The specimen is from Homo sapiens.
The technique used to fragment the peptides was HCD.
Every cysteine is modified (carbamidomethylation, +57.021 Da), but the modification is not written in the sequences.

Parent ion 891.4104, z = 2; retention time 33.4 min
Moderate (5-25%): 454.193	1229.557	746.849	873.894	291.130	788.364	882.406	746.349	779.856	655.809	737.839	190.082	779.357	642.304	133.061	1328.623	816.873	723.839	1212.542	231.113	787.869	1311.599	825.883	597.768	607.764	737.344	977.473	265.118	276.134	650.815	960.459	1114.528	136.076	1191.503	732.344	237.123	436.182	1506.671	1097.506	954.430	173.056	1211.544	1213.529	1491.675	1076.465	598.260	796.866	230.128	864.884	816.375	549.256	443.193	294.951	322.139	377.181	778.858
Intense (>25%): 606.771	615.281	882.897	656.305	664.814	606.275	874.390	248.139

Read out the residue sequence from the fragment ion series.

The neutral mass is 1780.806 Da for the 2+ precursor at m/z 891.4104.

The y ions, taken from the C-terminus, build up from water plus a proton (19.018):
y1 133.061: +114.043 = N
y2 190.082: +57.021 = G
y3 291.130: +101.048 = T
y4 454.193: +163.063 = Y
y ion 1076.465: +622.272 = a gap, left open
y ion 1191.503: +115.038 = D
y ion 1506.671: +315.168 = a gap, left open
Whole peptide (MH+) minus the last y ion: 275.14 = a gap that may be F + Q, or K + M(+15.99) (this step gives no order)

In the b series, reading runs from the N-terminus and begins at a proton (1.007):
b2 276.134: +275.127 = a gap that may be F + Q, or K + M(+15.99) (this step gives no order)
b3 377.181: +101.047 = T
b ion 977.473: +600.292 = a gap, left open
b ion 1114.528: +137.055 = H
b ion 1229.557: +115.029 = D
b ion 1328.623: +99.066 = V
b ion 1491.675: +163.052 = Y
Last b -> MH+ - H2O (whole peptide): 272.13 = a gap, left open

Between the cleavages of b 377.181 and y 1191.503, by the precursor mass: 214.14 = a gap that may be L/I + T (this step gives no order)
Between the cleavages of b 977.473 and y 1076.465, by the precursor mass: 271.12 = a gap that may be D + R (this step gives no order)

Combined: [gap 275.127]T[gap 214.14]D[gap 271.12]HDVYTGN. These steps give only the mass of each gap.

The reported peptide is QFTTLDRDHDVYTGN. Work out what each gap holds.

275.127: QF, 275.127 by calculation
214.14: TL, 214.132 by calculation
271.12: RD, 271.128 by calculation
The peptide's calculated mass is 1780.802 Da.

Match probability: 99%
Fragment annotation:
y1 +N	133.061
y2 +G	190.082
y3 +T	291.130
y4 +Y	454.193
y9	1076.465
y10 +D	1191.503
y13 +TTL	1506.671
b2 +QF	276.134
b3 +T	377.181
b8	977.473
b9 +H	1114.528
b10 +D	1229.557
b10^2+	615.281
b11 +V	1328.623
b11^2+	664.814
b12 +Y	1491.675
b12^2+	746.349
b13^2+ +T	796.866
y2-NH3	173.056
y4-H2O	436.182
b9-NH3	1097.506
b9-NH3^2+	549.256
b10-H2O	1211.544
b10-NH3	1212.542
b10-H2O^2+	606.275
b10-NH3^2+	606.771
b11-NH3	1311.599
b11-H2O^2+	655.809
b11-NH3^2+	656.305
b12-H2O^2+	737.344
b12-NH3^2+	737.839
b13-H2O^2+	787.869
b13-NH3^2+	788.364
b14-H2O^2+	816.375
b14-NH3^2+	816.873
a2	248.139
precursor-H2O^2+	882.406
precursor-NH3^2+	882.897
internal YT-CO	237.123
internal YT	265.118
internal YTG	322.139
imm(Y)	136.076
b12^2+ M+1	746.849